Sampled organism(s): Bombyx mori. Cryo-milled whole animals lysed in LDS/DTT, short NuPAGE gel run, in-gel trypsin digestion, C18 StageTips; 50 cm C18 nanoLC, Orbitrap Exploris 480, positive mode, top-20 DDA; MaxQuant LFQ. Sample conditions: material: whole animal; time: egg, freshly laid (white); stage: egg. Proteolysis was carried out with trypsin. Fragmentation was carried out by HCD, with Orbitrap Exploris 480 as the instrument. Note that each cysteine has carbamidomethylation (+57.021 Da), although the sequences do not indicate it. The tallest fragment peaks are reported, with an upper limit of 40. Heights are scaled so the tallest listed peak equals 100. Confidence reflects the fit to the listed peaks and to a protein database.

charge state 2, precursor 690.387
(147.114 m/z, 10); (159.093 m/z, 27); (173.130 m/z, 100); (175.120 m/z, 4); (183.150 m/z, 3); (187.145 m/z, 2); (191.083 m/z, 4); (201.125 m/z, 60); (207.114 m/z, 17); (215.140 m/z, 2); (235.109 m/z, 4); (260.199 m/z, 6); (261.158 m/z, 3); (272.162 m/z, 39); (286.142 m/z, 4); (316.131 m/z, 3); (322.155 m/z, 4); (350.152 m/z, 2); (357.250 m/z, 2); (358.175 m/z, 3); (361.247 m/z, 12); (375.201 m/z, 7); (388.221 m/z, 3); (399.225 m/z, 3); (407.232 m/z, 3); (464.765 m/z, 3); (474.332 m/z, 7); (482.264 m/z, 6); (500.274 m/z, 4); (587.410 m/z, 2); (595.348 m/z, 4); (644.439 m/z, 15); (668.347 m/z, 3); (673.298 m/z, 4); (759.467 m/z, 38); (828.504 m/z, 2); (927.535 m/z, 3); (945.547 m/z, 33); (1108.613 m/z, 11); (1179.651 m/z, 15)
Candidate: SIAYWN(+0.98)GLLTLK
Assignment confidence: very strong
Formula: C66H102N14O18; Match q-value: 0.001; Protein: Cytosolic juvenile hormone binding protein 36 kDa subunit (cJHBP, Q9U557); Location: 151-162; Organism: Bombyx mori; Precursor neutral mass: 1378.759 Da; Order taken from the database: S1-I2, G7-L8
Ion assignments:
147.114: y1
159.093: W immonium
173.130: a2
187.145: internal LT-CO
201.125: b2
207.114: internal AY-CO
215.140: internal LT
235.109: internal AY
260.199: y2
272.162: b3
286.142: internal N(+0.98)GL
322.155: internal YW-CO
350.152: internal YW
361.247: y3
399.225: internal N(+0.98)GLL
464.765: y8-NH3 2+
474.332: y4
644.439: y6
759.467: y7
927.535: y8-H2O
945.547: y8
1108.613: y9
1179.651: y10